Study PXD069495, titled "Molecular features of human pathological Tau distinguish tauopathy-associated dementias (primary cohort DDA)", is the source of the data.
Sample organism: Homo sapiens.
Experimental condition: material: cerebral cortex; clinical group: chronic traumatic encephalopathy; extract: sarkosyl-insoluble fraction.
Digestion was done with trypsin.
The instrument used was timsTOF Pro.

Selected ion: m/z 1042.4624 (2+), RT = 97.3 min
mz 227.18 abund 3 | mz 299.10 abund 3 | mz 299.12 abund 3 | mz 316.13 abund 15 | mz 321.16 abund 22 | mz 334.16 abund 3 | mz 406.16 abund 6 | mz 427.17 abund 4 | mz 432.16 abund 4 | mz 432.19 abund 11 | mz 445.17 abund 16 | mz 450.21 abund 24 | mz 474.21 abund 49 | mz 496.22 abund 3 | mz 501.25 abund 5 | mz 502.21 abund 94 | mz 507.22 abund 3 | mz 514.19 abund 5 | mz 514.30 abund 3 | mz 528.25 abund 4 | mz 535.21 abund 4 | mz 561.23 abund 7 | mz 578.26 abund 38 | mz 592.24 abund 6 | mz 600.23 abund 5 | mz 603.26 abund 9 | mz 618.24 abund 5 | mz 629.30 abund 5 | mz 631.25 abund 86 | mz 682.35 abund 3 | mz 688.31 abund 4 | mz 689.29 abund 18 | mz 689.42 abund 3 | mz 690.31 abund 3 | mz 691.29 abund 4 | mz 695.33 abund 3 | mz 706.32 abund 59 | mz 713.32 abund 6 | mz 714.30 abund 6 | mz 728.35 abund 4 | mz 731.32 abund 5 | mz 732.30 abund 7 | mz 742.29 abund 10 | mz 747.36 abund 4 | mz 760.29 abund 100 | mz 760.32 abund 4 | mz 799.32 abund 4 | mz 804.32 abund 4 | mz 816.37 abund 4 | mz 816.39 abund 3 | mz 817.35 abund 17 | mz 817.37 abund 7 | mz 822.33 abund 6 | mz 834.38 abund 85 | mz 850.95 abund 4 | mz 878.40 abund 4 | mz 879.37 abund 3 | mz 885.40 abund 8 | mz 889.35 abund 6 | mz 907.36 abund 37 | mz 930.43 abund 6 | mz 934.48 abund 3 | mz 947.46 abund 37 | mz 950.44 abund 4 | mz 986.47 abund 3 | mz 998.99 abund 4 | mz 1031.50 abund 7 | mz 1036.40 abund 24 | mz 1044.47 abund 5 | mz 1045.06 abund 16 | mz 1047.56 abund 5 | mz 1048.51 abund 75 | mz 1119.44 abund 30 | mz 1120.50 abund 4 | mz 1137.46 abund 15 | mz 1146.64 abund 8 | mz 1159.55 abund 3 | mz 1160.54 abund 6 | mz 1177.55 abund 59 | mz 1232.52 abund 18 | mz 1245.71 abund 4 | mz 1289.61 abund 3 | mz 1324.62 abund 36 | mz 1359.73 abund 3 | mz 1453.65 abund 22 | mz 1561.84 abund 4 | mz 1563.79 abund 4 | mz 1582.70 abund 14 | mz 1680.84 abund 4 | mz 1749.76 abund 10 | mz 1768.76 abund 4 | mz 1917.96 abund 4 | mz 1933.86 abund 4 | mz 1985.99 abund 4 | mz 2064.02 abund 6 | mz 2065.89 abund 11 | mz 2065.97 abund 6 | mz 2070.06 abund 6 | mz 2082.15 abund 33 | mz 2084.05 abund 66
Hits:
* [Gln->pyro-Glu]-QGFWEEFETLQQQEC[Propionamide]K (confidence 99%)
PTMs: cyclisation to pyroglutamate on the N-terminus and propionamide on C15; Calculated monoisotopic mass: 2082.8993 Da; Error: +5.2 ppm; Explained intensity: 74%; Cleavages seen: 12 of 15; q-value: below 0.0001; Source protein: Tyrosine-protein phosphatase non-receptor type 11 (PTPN11, Q06124); Precursor neutral mass: 2082.910 Da
Marked peaks: b6 at 760.29 | b4 at 502.21 | b5 at 631.25 | y6 at 834.38 | y8 at 1048.51 | y9 at 1177.55 | y5 at 706.32 | a4 at 474.21 | y4 at 578.26 | b7 at 907.36 | y7 at 947.46 | y10 at 1324.62 | b9-H2O at 1119.44 | b8 at 1036.40 | y3 at 450.21 | y11 at 1453.65 | y2 at 321.16 | y5-NH3 at 689.29 | b10-H2O at 1232.52 | y6-NH3 at 817.35 | internal-WEE at 445.17 | b9 at 1137.46 | b3 at 316.13 | y12 at 1582.70 | y3-H2O at 432.19 | b6-H2O at 742.29 | a5 at 603.26 | a6 at 732.30 | y4-NH3 at 561.23 | b7-H2O at 889.35 | y7-NH3 at 930.43 | internal-EEF at 406.16 | internal-FWEE at 592.24 | y5-H2O at 688.31 | y6-H2O at 816.37 | internal-QEC[Propionamide] at 432.16 | b3-NH3 at 299.10 | a7 at 879.37 | y9-H2O at 1159.55